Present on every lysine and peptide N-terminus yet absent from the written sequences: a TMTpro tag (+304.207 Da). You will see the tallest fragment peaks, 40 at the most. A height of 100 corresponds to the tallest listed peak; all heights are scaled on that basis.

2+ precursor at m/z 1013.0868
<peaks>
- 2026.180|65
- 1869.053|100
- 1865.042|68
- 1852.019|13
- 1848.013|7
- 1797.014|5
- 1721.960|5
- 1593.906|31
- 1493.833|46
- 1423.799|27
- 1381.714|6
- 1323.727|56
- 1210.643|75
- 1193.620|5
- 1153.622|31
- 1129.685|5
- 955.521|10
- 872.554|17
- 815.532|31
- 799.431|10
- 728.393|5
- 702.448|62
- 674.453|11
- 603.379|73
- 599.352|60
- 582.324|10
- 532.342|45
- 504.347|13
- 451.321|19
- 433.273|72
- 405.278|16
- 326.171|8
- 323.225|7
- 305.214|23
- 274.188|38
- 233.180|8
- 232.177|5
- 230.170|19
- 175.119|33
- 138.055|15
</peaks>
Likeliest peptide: QVAVLGPTGVAEPVEVR
Assignment confidence: 99%
Close rivals: none close
Mods: only the fixed ones
Monoisotopic mass: 2024.1591 Da
Mass error: -0.0 ppm
Explained intensity: 65%
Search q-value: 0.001
Protein: Filamin-C (FLNC, Q14315)
Residues: 1478-1494
Protein's organism: Homo sapiens
Observed mass: 2024.159 Da
Assigned peaks:
1210.643: y12
603.379: b3
433.273: b1
702.448: b4
599.352: y5
1323.727: y13
1493.833: y15
532.342: b2
274.188: y2
175.119: y1
1153.622: y11
815.532: b5
305.214: whole tag
872.554: b6
405.278: a1
504.347: a2
674.453: a4
799.431: y7
955.521: y9
582.324: y5-NH3
326.171: int. EPV
728.393: y6
1193.620: y12-NH3

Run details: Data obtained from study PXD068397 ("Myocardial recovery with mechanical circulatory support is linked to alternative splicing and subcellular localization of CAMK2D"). Sample species: Homo sapiens. The sample was digested using trypsin. The mass spectrometer used for acquisition was Q Exactive HF-X. These are deconvoluted peaks, so an ion of higher charge, the precursor included, can appear at its 1+ m/z.